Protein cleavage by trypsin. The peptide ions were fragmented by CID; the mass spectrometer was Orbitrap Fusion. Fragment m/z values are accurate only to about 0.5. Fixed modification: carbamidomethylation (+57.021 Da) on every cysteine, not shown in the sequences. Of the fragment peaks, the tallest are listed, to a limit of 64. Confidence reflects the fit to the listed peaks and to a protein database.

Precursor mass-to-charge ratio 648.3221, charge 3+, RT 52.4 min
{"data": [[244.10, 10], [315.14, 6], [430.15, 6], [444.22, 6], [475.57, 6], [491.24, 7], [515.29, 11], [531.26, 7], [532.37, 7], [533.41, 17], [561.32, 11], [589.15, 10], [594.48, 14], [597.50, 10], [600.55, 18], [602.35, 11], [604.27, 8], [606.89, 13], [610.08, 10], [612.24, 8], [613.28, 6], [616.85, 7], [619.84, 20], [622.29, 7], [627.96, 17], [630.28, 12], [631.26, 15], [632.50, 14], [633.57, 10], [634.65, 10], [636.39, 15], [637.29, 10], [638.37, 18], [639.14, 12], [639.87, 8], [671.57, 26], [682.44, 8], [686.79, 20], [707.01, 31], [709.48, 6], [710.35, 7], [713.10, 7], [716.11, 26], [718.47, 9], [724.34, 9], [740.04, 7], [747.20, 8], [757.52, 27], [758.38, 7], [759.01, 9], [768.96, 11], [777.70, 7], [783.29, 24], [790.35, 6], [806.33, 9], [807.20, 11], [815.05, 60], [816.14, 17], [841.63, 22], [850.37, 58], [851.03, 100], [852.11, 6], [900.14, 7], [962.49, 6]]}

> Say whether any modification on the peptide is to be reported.
No, none to report.

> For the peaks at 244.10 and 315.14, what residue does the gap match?
The two peaks differ by 71.04; this matches alanine (A), residue mass 71.04.

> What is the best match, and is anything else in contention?
SGVADTAEFDAFRAQTTR [0.99]

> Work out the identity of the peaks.
244.10 b3 | 315.14 b4 | 430.15 b5 | 531.26 b6 | 533.41 y9^2+ | 600.55 y16^3+ | 602.35 b7 | 671.57 y11^2+ | 707.01 y12^2+ | 757.52 y13^2+ | 815.05 y14^2+ | 850.37 y15^2+ | 900.14 y16^2+

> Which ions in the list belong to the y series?
y9, y11, y12, y13, y14, y15 and y16.

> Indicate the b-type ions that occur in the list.
b3, b4, b5, b6 and b7.

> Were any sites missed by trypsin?
Missed sites: 1, after R13.

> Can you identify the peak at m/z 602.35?
m/z 602.35 is due to b7, that is, the first 7 residues (SGVADTA), charge 1+.